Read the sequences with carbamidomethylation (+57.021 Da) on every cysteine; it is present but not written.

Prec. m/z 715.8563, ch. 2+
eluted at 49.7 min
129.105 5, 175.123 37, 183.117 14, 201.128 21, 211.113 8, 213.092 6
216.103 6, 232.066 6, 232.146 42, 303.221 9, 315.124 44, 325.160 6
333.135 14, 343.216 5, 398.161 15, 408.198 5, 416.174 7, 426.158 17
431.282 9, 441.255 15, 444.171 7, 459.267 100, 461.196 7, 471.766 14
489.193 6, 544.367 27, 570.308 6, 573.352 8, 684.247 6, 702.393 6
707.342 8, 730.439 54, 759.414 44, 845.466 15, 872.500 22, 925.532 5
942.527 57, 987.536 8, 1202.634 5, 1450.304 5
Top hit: EVN(+0.98)TDLGELLNGR
Probability correct: 50%
Lower-ranked matches: AGDGERARAEAAEK (prob. 5%); EVNTDLGELLN(+0.98)GR (prob. 5%)
Neutral mass: 1429.698 Da
What each peak is (top candidate):
- y4, 459.267
- y4-H2O, 441.255
- precursor-NH3^2, 707.342

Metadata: Sample from Homo sapiens. Proteins were subjected to digestion with trypsin. The method of fragmentation was HCD.